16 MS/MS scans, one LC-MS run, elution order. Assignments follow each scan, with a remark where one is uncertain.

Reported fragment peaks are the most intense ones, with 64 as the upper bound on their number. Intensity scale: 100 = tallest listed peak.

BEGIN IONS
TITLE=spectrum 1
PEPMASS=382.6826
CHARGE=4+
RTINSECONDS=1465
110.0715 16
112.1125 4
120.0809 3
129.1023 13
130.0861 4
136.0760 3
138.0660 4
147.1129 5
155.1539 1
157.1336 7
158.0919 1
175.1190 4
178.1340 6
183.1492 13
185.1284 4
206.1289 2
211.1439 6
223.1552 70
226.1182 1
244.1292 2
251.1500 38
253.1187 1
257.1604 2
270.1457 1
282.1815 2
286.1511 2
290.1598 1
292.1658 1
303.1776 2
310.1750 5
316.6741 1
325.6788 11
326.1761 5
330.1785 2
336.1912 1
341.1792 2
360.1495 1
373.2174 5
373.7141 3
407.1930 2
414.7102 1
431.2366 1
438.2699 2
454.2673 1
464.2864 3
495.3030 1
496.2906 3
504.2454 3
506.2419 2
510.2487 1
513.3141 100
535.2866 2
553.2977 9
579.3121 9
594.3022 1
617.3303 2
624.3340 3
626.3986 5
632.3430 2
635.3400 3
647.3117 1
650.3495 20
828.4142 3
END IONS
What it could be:
#1 VSDFNHPHYQAGR [85%]
Fragment annotation: 110.0715 (immonium H) | 120.0809 (immonium F) | 136.0760 (immonium Y) | 158.0919 (y1-NH3) | 175.1190 (y1) | 286.1511 (y3-NH3) | 303.1776 (y3) | 414.7102 (y7²⁺) | 431.2366 (y4) | 594.3022 (y5) | 828.4142 (y7)

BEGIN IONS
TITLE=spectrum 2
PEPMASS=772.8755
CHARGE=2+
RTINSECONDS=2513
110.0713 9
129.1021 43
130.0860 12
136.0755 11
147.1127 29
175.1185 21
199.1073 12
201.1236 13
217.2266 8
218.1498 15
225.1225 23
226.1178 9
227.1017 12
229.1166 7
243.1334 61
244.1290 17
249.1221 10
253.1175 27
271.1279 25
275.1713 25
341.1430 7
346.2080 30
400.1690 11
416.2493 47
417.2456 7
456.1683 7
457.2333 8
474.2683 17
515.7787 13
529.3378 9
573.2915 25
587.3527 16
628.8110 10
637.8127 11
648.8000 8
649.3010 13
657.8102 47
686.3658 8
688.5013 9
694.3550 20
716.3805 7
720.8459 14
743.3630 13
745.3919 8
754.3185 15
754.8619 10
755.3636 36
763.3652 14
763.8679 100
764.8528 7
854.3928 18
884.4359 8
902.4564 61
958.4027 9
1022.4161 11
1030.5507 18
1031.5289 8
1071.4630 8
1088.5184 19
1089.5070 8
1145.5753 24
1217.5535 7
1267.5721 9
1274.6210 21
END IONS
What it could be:
#1 [+42.0106]-DLEDKEGEIQAGAK [90%]
Fragment annotation: 129.1021 (y1-H2O) | 130.0860 (y1-NH3) | 147.1127 (y1) | 201.1236 (y2-NH3) | 218.1498 (y2) | 243.1334 (a2) | 244.1290 (DK internal) | 253.1175 (b2-H2O) | 271.1279 (b2) | 275.1713 (y3) | 346.2080 (y4) | 400.1690 (b3) | 474.2683 (y5) | 515.7787 (y10²⁺) | 573.2915 (y11²⁺) | 587.3527 (y6) | 628.8110 (y12-H2O²⁺) | 637.8127 (y12²⁺) | 694.3550 (y13²⁺) | 754.3185 (b6-H2O) | 763.8679 (p-H2O²⁺) | 902.4564 (y9) | 958.4027 (b8) | 1030.5507 (y10) | 1145.5753 (y11) | 1274.6210 (y12)

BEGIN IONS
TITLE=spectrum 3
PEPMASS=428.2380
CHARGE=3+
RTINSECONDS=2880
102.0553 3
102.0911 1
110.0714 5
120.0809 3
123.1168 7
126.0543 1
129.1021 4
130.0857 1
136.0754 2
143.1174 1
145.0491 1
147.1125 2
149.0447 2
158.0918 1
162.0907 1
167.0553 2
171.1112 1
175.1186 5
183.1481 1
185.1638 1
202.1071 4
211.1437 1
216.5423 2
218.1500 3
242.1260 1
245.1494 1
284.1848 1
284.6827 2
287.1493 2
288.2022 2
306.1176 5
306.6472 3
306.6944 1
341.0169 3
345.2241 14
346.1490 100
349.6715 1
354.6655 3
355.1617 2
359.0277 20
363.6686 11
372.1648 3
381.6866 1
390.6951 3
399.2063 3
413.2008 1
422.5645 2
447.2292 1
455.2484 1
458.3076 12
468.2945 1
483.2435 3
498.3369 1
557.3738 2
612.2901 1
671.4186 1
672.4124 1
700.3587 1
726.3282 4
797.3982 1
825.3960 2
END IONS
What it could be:
#1 [+42.0106]-FRHENVIGIR [70%]
Fragment annotation: 102.0553 (immonium E) | 110.0714 (immonium H) | 120.0809 (immonium F) | 158.0918 (y1-NH3) | 162.0907 (a1) | 175.1186 (y1) | 242.1260 (b3²⁺) | 288.2022 (y2) | 306.6472 (b4²⁺) | 345.2241 (y3) | 354.6655 (b5-H2O²⁺) | 363.6686 (b5²⁺) | 413.2008 (b6²⁺) | 422.5645 (p-NH3³⁺) | 455.2484 (a3) | 458.3076 (y4) | 483.2435 (b3) | 557.3738 (y5) | 612.2901 (b4) | 671.4186 (y6) | 726.3282 (b5) | 797.3982 (a6) | 825.3960 (b6)

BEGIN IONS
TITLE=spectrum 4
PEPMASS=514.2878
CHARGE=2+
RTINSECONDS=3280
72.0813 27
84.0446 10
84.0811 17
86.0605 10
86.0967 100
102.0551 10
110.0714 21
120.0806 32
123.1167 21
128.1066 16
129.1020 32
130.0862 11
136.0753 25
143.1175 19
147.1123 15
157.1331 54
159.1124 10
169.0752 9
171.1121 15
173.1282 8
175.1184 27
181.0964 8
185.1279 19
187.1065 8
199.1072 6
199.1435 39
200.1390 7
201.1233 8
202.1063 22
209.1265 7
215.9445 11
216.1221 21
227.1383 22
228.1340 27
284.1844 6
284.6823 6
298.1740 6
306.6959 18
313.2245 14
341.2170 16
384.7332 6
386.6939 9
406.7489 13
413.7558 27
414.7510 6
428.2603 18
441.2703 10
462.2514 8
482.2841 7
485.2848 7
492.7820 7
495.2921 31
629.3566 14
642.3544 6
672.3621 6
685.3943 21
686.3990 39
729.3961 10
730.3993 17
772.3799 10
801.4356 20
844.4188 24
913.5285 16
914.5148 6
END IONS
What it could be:
#1 [+42.0106]-ALATFVAHR [65%]
Fragment annotation: 72.0813 (immonium V) | 86.0605 (a1) | 86.0967 (immonium L/I) | 110.0714 (immonium H) | 120.0806 (immonium F) | 175.1184 (y1) | 199.1435 (a2) | 209.1265 (b2-H2O) | 227.1383 (b2) | 298.1740 (b3) | 482.2841 (y4) | 629.3566 (y5) | 730.3993 (y6) | 801.4356 (y7) | 914.5148 (y8)

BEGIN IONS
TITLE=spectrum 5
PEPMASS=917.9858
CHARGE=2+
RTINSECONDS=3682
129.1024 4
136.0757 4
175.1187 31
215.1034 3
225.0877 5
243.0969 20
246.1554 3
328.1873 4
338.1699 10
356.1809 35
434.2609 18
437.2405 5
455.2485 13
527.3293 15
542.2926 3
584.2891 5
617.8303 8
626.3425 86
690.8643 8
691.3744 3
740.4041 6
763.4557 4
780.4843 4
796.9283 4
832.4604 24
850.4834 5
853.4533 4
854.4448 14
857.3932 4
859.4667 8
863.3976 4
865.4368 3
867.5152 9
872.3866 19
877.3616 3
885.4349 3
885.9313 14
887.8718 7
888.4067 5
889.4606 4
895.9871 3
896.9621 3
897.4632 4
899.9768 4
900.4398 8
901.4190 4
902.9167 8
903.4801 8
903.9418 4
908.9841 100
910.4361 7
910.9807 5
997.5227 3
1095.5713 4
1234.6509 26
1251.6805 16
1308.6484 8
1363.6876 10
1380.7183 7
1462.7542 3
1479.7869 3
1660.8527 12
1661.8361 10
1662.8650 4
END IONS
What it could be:
#1 [+42.0106]-EALVEPASESPRPALAR [85%]
Fragment annotation: 175.1187 (y1) | 215.1034 (a2) | 225.0877 (b2-H2O) | 243.0969 (b2) | 246.1554 (y2) | 328.1873 (a3) | 338.1699 (b3-H2O) | 356.1809 (b3) | 434.2609 (y8²⁺) | 437.2405 (b4-H2O) | 455.2485 (b4) | 527.3293 (y5) | 542.2926 (y10²⁺) | 584.2891 (b5) | 617.8303 (y12-NH3²⁺) | 626.3425 (y12²⁺) | 690.8643 (y13²⁺) | 740.4041 (y14²⁺) | 763.4557 (y7-NH3) | 780.4843 (y7) | 832.4604 (y16²⁺) | 850.4834 (y8-NH3) | 867.5152 (y8) | 908.9841 (p-H2O²⁺) | 1234.6509 (y12-NH3) | 1251.6805 (y12) | 1308.6484 (b12) | 1363.6876 (y13-NH3) | 1380.7183 (y13) | 1462.7542 (y14-NH3) | 1479.7869 (y14) | 1660.8527 (b16)

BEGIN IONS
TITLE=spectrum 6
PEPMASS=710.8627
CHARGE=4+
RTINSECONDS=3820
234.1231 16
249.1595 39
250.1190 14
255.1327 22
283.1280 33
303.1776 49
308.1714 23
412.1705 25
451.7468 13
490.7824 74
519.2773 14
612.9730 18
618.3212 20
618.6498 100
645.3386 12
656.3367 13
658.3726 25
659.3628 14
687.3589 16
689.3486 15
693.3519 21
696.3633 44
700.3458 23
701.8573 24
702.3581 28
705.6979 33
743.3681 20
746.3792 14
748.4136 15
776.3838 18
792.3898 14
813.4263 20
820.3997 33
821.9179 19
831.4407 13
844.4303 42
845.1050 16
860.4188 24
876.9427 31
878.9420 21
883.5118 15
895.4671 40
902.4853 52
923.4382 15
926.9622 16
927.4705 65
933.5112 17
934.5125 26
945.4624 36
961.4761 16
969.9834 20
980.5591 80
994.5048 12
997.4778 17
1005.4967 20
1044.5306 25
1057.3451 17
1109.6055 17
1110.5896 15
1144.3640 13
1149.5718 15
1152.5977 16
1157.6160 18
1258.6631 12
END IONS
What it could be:
#1 LH[+57.0215]HVSSLAWLDEHTLVTTSHDASVK [50%]
#2 LHH[+57.0215]VSSLAWLDEHTLVTTSHDASVK [10%]
#3 [+57.0215]-LHHVSSLAWLDEHTLVTTSHDASVK [10%]
Positional isomers that this scan does not fully resolve.
Fragment annotation for the leading candidate: 308.1714 (b2) | 451.7468 (b8²⁺) | 519.2773 (y5) | 656.3367 (y6) | 700.3458 (b6-H2O) | 743.3681 (y7) | 820.3997 (y15²⁺) | 831.4407 (b7) | 876.9427 (y16²⁺) | 902.4853 (b8) | 945.4624 (y9) | 961.4761 (y17-NH3²⁺) | 969.9834 (y17²⁺) | 1005.4967 (y18²⁺) | 1044.5306 (y10) | 1157.6160 (y11) | 1258.6631 (y12)

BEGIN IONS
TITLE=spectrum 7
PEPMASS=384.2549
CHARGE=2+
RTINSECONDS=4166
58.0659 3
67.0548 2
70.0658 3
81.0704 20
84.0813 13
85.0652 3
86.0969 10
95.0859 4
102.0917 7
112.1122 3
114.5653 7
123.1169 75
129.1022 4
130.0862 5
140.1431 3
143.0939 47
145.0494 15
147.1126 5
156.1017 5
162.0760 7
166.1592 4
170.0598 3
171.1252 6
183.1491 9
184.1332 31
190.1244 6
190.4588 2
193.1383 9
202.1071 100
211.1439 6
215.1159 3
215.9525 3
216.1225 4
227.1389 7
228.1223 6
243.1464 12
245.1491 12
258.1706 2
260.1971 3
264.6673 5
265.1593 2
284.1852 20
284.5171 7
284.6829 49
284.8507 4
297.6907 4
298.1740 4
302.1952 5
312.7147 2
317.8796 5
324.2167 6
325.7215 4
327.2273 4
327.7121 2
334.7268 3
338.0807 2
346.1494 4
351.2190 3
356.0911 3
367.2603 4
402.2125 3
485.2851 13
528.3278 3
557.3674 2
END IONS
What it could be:
#1 [+26.0157]-LASPLLK [30%]
Fragment annotation: 70.0658 (immonium P) | 84.0813 (immonium K-NH3) | 86.0969 (immonium L/I) | 112.1122 (a1) | 129.1022 (y1-H2O) | 130.0862 (y1-NH3) | 147.1126 (y1) | 183.1491 (a2) | 211.1439 (b2) | 260.1971 (y2) | 298.1740 (b3) | 557.3674 (y5)

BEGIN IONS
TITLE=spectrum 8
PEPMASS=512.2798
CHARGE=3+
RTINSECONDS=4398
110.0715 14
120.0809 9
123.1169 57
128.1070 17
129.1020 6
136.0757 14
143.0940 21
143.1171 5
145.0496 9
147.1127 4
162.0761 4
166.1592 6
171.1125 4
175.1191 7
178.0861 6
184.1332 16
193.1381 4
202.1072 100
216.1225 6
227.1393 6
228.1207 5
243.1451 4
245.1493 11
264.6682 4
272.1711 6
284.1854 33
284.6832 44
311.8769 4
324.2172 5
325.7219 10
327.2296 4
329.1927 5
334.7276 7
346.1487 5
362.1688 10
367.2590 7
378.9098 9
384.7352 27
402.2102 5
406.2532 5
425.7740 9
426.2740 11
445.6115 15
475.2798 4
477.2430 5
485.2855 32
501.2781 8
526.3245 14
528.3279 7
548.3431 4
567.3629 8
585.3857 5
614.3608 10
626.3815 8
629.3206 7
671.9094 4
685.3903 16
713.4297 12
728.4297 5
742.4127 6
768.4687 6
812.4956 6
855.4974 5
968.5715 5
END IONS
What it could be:
#1 [+42.0106]-LDDTVHVVIATPGR [35%]
Fragment annotation: 110.0715 (immonium H) | 128.1070 (a1) | 175.1191 (y1) | 329.1927 (y3) | 362.1688 (b6²⁺) | 475.2798 (y9²⁺) | 501.2781 (y5) | 614.3608 (y6) | 713.4297 (y7) | 812.4956 (y8)

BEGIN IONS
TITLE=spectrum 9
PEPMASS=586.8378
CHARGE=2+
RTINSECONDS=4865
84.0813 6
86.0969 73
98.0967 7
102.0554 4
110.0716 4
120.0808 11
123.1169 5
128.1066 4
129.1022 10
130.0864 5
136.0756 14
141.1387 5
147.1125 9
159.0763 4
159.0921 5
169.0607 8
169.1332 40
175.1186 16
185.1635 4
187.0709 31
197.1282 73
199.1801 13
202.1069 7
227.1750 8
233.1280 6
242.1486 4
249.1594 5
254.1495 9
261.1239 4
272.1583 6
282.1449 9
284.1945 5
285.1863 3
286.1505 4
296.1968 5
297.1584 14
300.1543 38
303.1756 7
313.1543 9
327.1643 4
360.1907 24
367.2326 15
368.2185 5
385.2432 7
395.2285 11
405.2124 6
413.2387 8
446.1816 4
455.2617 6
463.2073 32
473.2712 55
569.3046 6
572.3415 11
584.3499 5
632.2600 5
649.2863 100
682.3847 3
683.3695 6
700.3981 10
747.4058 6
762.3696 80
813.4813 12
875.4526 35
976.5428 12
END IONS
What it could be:
#1 [+26.0157]-VAYLQVPGTAK [85%]
Fragment annotation: 84.0813 (immonium K-NH3) | 86.0969 (immonium L/I) | 98.0967 (a1) | 129.1022 (y1-H2O) | 130.0864 (y1-NH3) | 136.0756 (immonium Y) | 147.1125 (y1) | 169.1332 (a2) | 197.1282 (b2) | 254.1495 (VPG internal) | 327.1643 (PGTA internal) | 360.1907 (b3) | 405.2124 (YLQ internal) | 455.2617 (b4-H2O) | 473.2712 (b4) | 572.3415 (y6) | 682.3847 (b6-H2O) | 683.3695 (b6-NH3) | 700.3981 (b6) | 813.4813 (y8) | 976.5428 (y9)

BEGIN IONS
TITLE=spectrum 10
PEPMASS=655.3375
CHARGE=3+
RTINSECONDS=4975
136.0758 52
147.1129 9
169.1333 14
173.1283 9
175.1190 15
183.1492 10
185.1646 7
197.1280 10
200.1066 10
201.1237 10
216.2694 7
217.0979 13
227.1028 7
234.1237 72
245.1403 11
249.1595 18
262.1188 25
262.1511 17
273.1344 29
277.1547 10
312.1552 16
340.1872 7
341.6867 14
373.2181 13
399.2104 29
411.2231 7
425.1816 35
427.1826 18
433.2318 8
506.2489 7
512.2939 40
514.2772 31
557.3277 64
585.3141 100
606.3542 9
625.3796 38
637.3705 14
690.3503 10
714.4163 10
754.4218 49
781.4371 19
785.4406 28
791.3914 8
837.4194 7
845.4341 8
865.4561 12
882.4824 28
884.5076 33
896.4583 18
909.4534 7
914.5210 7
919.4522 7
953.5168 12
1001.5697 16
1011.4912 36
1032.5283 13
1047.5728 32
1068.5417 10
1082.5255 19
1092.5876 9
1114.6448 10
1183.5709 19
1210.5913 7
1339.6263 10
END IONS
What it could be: no confident match

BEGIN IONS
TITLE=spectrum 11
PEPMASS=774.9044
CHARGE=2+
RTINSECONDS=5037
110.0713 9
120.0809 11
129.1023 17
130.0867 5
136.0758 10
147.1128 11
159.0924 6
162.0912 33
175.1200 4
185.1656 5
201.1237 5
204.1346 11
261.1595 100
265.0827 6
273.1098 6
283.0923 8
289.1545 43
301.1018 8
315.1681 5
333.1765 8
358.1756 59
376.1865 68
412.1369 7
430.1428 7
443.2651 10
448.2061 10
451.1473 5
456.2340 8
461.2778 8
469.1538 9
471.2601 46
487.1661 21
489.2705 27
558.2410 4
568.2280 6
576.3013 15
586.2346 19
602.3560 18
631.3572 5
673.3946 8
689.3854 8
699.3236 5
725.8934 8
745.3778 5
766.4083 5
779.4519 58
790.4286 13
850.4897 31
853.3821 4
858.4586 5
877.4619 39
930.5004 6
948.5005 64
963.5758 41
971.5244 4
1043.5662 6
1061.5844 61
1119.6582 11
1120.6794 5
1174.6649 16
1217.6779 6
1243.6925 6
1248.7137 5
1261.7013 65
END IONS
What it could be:
#1 [+42.0106]-EEEGVLAPLLSHGR [65%]
Fragment annotation: 110.0713 (immonium H) | 175.1200 (y1) | 273.1098 (a2) | 283.0923 (b2-H2O) | 301.1018 (b2) | 412.1369 (b3-H2O) | 430.1428 (b3) | 456.2340 (y4) | 469.1538 (b4-H2O) | 487.1661 (b4) | 558.2410 (a5) | 568.2280 (b5-H2O) | 586.2346 (b5) | 689.3854 (y13²⁺) | 699.3236 (b6) | 779.4519 (y7) | 850.4897 (y8) | 963.5758 (y9) | 1119.6582 (y11) | 1248.7137 (y12)

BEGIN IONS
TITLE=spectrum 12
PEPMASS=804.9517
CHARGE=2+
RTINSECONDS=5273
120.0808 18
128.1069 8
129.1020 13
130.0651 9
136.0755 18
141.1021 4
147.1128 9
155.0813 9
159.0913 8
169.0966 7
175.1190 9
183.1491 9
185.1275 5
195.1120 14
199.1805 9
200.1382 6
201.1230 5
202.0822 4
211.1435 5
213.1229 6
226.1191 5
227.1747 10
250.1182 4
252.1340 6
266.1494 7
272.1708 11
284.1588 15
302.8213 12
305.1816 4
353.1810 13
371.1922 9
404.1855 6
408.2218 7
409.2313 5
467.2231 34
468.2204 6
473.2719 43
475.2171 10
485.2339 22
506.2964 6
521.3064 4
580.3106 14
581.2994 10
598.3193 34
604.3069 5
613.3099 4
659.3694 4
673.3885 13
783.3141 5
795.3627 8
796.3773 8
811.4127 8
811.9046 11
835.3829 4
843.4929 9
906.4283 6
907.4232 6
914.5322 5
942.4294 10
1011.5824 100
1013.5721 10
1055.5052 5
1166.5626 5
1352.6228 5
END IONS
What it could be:
#1 [+42.0106]-LGASNLPAGISLPASAK [65%]
Fragment annotation: 128.1069 (a1) | 129.1020 (y1-H2O) | 141.1021 (PA-CO internal) | 147.1128 (y1) | 169.0966 (PA internal) | 183.1491 (LP-CO internal) | 185.1275 (a2) | 195.1120 (b2-H2O) | 200.1382 (y2-H2O) | 201.1230 (y2-NH3) | 202.0822 (SN internal) | 211.1435 (LP internal) | 213.1229 (b2) | 226.1191 (PAG internal) | 266.1494 (b3-H2O) | 284.1588 (b3) | 305.1816 (y3) | 353.1810 (b4-H2O) | 371.1922 (b4) | 467.2231 (b5-H2O) | 473.2719 (y5) | 485.2339 (b5) | 506.2964 (y11²⁺) | 580.3106 (b6-H2O) | 598.3193 (b6) | 673.3885 (y7) | 843.4929 (y9) | 914.5322 (y10) | 1011.5824 (y11)

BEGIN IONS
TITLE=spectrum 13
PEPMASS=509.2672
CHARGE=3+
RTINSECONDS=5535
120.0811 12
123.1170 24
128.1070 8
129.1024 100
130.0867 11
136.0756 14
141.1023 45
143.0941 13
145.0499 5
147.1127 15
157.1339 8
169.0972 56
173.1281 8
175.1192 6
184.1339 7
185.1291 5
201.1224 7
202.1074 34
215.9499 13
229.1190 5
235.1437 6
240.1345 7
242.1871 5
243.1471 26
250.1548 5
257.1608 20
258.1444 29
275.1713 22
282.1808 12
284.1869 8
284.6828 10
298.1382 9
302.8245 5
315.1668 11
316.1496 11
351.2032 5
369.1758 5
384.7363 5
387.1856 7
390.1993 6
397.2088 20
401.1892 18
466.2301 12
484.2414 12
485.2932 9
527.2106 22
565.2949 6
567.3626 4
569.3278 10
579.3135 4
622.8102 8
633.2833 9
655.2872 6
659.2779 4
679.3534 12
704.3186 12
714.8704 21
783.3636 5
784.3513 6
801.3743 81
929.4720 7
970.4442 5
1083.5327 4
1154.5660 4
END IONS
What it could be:
#1 PALDSLKPANEDQK [99%]
Fragment annotation: 129.1024 (y1-H2O) | 130.0867 (y1-NH3) | 141.1023 (a2) | 147.1127 (y1) | 157.1339 (AL-CO internal) | 169.0972 (b2) | 173.1281 (SL-CO internal) | 185.1291 (AL internal) | 201.1224 (SL internal) | 229.1190 (LD internal) | 242.1871 (LK internal) | 257.1608 (y2-H2O) | 258.1444 (y2-NH3) | 275.1713 (y2) | 282.1808 (b3) | 298.1382 (LDS-H2O internal) | 316.1496 (LDS internal) | 387.1856 (ALDS internal) | 390.1993 (y3) | 397.2088 (b4) | 401.1892 (y7²⁺) | 466.2301 (b5-H2O) | 484.2414 (b5) | 527.2106 (PANED internal) | 565.2949 (y10²⁺) | 579.3135 (b6-H2O) | 622.8102 (y11²⁺) | 633.2833 (y5) | 679.3534 (y12²⁺) | 704.3186 (y6) | 714.8704 (y13²⁺) | 783.3636 (y7-H2O) | 784.3513 (y7-NH3) | 801.3743 (y7) | 929.4720 (y8)

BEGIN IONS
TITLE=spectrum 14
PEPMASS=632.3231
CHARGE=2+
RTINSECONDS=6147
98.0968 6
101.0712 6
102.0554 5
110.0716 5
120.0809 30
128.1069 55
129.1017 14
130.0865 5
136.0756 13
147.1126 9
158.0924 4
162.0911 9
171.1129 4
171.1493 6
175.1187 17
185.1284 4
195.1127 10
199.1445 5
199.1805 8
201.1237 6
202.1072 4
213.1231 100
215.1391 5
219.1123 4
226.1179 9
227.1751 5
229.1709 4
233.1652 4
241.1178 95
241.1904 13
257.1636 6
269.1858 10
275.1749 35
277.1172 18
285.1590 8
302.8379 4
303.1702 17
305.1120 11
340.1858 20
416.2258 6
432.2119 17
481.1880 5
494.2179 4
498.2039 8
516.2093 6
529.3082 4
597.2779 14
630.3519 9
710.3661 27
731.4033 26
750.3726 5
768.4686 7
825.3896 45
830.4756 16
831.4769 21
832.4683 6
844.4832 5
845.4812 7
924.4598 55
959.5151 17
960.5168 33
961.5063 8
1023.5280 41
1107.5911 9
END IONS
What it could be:
#1 [+26.0157]-DVVVDLVC[+57.0215]YR [85%]
Fragment annotation: 136.0756 (immonium Y) | 158.0924 (y1-NH3) | 171.1493 (VV-CO internal) | 175.1187 (y1) | 199.1445 (VV internal) | 213.1231 (a2) | 241.1178 (b2) | 340.1858 (b3) | 481.1880 (y3-NH3) | 597.2779 (y4) | 710.3661 (y5) | 825.3896 (y6) | 924.4598 (y7) | 1023.5280 (y8)

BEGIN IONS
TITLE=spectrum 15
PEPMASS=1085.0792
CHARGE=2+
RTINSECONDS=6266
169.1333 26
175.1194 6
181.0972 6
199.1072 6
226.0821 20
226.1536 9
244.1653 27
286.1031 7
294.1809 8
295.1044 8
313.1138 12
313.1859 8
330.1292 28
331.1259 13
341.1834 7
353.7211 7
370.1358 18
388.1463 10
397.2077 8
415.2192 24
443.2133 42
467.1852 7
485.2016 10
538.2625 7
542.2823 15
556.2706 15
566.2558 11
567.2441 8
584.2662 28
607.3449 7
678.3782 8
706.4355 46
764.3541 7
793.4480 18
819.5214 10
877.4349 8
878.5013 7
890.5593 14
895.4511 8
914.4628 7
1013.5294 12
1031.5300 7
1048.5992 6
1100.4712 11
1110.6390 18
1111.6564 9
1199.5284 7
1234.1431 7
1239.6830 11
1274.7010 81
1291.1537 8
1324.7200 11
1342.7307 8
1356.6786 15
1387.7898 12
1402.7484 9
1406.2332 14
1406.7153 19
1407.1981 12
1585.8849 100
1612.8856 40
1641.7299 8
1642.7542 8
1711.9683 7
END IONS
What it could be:
#1 [+42.0106]-NSSGPVPTLPEGITVAYTVPK [70%]
Fragment annotation: 181.0972 (PT-H2O internal) | 199.1072 (PT internal) | 226.0821 (b2-H2O) | 226.1536 (y2-H2O) | 244.1653 (y2) | 294.1809 (PVP internal) | 313.1138 (b3-H2O) | 331.1259 (b3) | 341.1834 (SGPV internal) | 370.1358 (b4-H2O) | 388.1463 (b4) | 397.2077 (LPEG internal) | 467.1852 (b5-H2O) | 485.2016 (b5) | 556.2706 (a6) | 566.2558 (b6-H2O) | 567.2441 (b6-NH3) | 584.2662 (b6) | 607.3449 (y5) | 678.3782 (y6) | 764.3541 (b8-H2O) | 793.4480 (y15²⁺) | 877.4349 (b9-H2O) | 878.5013 (y8) | 895.4511 (b9) | 1048.5992 (y10) | 1274.7010 (y12) | 1387.7898 (y13) | 1585.8849 (y15)

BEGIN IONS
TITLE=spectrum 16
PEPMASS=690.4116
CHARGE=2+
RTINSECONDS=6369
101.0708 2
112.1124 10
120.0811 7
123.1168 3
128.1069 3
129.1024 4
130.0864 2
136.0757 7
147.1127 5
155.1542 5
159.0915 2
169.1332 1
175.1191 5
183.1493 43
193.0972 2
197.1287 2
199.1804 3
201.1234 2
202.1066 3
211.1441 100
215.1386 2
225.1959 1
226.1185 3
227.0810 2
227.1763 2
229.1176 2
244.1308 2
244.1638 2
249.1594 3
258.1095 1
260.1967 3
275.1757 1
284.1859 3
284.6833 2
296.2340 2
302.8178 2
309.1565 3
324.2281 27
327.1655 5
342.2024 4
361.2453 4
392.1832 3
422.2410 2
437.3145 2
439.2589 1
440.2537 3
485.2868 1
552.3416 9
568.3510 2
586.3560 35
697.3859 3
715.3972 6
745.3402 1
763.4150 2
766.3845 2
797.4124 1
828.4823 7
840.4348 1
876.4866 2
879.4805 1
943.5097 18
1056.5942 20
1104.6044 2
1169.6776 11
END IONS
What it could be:
#1 [+26.0157]-IAILDIEPQTLK [85%]
Fragment annotation: 101.0708 (immonium Q) | 112.1124 (a1) | 129.1024 (y1-H2O) | 130.0864 (y1-NH3) | 147.1127 (y1) | 183.1493 (a2) | 197.1287 (TL-H2O internal) | 199.1804 (IL-CO internal) | 201.1234 (LD-CO internal) | 211.1441 (b2) | 215.1386 (TL internal) | 226.1185 (PQ internal) | 227.1763 (IL internal) | 229.1176 (LD internal) | 260.1967 (y2) | 296.2340 (a3) | 309.1565 (PQT-H2O internal) | 324.2281 (b3) | 327.1655 (PQT internal) | 342.2024 (ILD internal) | 361.2453 (y3) | 437.3145 (b4) | 440.2537 (PQTL internal) | 552.3416 (b5) | 568.3510 (y5-H2O) | 586.3560 (y5) | 697.3859 (y6-H2O) | 715.3972 (y6) | 828.4823 (y7) | 943.5097 (y8) | 1056.5942 (y9) | 1169.6776 (y10)

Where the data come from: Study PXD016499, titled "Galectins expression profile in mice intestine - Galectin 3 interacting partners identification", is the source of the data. The material is from Mus musculus. Conditions of this sample: strain: C57BL/6; material: jejunum enterocytes. Proteolysis was carried out with trypsin. Fragmentation was done with HCD.